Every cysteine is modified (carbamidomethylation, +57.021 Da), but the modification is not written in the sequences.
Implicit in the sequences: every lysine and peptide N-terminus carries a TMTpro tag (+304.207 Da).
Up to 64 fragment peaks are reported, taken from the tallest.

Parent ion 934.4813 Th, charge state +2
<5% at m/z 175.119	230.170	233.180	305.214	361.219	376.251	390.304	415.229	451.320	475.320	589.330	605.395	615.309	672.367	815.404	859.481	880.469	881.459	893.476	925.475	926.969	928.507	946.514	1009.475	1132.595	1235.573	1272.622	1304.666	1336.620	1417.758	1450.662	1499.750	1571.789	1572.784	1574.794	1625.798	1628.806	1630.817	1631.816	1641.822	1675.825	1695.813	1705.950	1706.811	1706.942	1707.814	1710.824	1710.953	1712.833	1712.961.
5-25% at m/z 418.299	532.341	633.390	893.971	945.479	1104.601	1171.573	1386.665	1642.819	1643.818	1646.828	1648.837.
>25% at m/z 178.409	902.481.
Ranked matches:
  LNTPESWM[Oxidation]VESVR 0.98
Modified residues: oxidation on M8
Mass error: +0.5 ppm
Share of listed intensity explained: 56%
Cleavages seen: 9 of 12
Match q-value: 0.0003
Observed mass: 1866.948 Da
Termini: one end was not made by the enzyme
Peak identities: 175.119 [y1], 361.219 [y3], 589.330 [y5], 1009.475 [y8], 1235.573 [y10], 1336.620 [y11], 1450.662 [y12], 418.299 [b1], 532.341 [b2], 633.390 [b3], 859.481 [b5], 946.514 [b6], 1132.595 [b7], 672.367 [y6-CH4SO], 945.479 [y8-CH4SO], 1171.573 [y10-CH4SO], 1272.622 [y11-CH4SO], 1386.665 [y12-CH4SO], 928.507 [b6-H2O], 1675.825 [b12-H2O], 390.304 [a1], 605.395 [a3], 1104.601 [a7], 902.481 [prec-CH4SO++], 925.475 [prec-H2O++], 305.214 [whole tag]

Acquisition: organism=Homo sapiens. Experimental condition: strain: HCT116; material: cell lysate; extract: soluble fraction after 48-58 °C heat gradient; multiplexed treatments: water control, O-acetyl-ADP-ribose, ADP-ribose, nicotinamide, NAD, AMP (1 mM each). Enzyme used for proteolysis: trypsin. Which instrument and fragmentation? Orbitrap Fusion Lumos and HCD.